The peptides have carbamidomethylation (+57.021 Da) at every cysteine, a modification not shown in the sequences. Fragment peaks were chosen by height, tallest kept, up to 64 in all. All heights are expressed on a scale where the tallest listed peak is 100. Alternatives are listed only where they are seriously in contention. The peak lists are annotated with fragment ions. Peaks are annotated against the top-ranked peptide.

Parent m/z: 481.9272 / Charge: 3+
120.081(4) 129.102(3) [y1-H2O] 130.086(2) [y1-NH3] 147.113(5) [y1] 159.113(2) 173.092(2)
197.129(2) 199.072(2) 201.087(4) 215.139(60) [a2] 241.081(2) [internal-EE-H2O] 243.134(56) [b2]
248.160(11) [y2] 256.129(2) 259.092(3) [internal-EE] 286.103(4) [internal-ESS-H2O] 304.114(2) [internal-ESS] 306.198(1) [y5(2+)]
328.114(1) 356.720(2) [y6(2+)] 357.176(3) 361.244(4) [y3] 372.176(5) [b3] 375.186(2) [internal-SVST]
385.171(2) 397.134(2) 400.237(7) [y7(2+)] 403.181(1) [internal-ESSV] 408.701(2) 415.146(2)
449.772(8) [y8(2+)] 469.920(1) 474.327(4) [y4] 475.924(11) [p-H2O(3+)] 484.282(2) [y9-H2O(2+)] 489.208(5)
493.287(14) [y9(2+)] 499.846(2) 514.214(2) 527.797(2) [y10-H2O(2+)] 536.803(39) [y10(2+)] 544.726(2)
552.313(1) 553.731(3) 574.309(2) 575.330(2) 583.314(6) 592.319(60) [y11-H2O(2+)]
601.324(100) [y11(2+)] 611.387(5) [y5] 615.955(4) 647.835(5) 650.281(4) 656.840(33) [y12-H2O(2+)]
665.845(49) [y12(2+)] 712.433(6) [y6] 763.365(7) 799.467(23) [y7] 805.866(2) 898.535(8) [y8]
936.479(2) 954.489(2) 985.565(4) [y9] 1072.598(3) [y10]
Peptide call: LEESSVSTHLITK
Confidence: 0.99
Formula: C62H106N16O23
Calculated mass: 1442.7617 Da
Explained intensity: 87%
Bond coverage: 12 of 12

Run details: Recorded for this sample: run type: standard. Fragmentation was done with HCD. No biological sample was used; the peptides were synthesised.